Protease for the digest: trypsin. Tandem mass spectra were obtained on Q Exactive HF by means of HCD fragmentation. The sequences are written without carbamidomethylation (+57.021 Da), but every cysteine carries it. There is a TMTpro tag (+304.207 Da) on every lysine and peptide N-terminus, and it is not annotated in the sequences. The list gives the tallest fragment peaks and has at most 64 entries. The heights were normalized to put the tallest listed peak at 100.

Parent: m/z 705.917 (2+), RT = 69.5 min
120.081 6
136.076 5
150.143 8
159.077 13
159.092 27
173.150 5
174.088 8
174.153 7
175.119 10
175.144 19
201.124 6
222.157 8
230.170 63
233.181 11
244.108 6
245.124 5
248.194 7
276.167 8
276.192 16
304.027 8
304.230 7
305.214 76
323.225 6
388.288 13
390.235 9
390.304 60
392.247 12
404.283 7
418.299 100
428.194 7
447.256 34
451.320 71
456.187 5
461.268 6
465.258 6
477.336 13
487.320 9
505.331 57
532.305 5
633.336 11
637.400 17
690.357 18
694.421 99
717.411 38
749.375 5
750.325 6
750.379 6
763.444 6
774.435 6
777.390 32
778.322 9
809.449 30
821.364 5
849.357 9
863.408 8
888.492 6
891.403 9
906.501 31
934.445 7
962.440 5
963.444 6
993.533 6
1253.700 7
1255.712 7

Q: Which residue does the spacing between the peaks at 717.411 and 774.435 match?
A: The peaks are 57.024 apart, matching glycine (G) with residue mass 57.021.

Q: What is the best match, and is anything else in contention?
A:
#1 LSPN[Deamidated]GWK - 0.99

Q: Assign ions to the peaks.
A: 159.092 immonium W, 244.108 GW internal, 305.214 whole tag, 390.304 a1, 418.299 b1, 451.320 y1, 456.187 PN[Deamidated]GW internal, 477.336 a2, 487.320 b2-H2O, 505.331 b2, 637.400 y2, 694.421 y3, 717.411 b4, 774.435 b5, 809.449 y4, 906.501 y5, 993.533 y6

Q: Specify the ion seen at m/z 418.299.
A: The peak at m/z 418.299 is the ion b1, which here means the first residue (L), charge 1+.

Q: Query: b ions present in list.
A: b1, b2, b4 and b5.